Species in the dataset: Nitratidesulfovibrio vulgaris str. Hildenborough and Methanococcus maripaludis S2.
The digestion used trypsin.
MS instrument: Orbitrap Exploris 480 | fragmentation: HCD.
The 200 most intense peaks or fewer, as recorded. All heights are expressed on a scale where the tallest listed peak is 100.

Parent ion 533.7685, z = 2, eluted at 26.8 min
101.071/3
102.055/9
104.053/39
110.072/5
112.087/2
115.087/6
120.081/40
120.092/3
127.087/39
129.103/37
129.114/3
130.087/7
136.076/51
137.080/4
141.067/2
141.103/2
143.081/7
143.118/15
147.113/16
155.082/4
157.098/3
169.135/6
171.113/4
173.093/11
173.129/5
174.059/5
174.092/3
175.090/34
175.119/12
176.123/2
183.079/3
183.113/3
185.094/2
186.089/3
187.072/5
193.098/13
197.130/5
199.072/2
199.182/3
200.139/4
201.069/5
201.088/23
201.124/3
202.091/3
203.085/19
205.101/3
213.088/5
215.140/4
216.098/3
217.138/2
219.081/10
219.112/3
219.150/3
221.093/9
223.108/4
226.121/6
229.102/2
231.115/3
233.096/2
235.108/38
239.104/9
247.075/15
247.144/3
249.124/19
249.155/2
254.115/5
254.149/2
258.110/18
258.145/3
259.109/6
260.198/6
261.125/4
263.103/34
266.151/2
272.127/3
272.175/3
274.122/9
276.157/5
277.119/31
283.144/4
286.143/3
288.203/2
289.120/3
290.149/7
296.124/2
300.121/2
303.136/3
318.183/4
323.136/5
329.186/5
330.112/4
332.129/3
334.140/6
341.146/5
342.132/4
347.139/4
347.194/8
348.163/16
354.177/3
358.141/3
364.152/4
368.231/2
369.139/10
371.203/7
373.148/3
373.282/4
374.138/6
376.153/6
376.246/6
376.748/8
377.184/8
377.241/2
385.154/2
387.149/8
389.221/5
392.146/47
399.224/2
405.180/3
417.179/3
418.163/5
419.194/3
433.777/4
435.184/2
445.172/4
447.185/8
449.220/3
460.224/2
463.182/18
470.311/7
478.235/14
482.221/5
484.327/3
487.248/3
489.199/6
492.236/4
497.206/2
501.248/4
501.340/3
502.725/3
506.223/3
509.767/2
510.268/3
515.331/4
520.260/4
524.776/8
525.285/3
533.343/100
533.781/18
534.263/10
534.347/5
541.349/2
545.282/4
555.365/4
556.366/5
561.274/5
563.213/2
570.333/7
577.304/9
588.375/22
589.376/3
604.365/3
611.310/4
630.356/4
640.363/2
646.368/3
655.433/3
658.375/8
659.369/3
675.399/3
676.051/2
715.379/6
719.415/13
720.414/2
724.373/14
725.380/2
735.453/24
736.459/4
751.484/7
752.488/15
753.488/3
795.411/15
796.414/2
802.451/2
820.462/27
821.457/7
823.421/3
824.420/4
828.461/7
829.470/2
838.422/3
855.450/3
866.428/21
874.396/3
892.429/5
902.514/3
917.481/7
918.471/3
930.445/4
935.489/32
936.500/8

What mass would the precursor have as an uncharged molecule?
The expression (m/z − 1.00728) × 2 evaluates to 1065.522 Da.

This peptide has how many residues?
It has 9 residues.

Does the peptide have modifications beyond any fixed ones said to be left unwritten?
Modifications to report: none.

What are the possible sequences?
MDTMSQILK, firm

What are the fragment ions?
147.113 -> y1, 260.198 -> y2, 373.282 -> y3, 501.340 -> y4, 588.375 -> y5, 719.415 -> y6, 820.462 -> y7, 935.489 -> y8, 247.075 -> b2, 129.103 -> y1-H2O, 130.087 -> y1-NH3, 802.451 -> y7-H2O, 917.481 -> y8-H2O, 918.471 -> y8-NH3, 330.112 -> b3-H2O, 219.081 -> a2, 101.071 -> imm(Q), 104.053 -> imm(M), 589.376 -> y5+i, 720.414 -> y6+i, 936.500 -> y8+i
Likely interfering peptide: AMAAFVMAEK (2+, m/z 534.77): 203.085 -> b2, 274.122 -> b3, 276.157 -> y2, 347.194 -> y3, 478.235 -> y4, 577.304 -> y5, 724.373 -> y6, 795.411 -> y7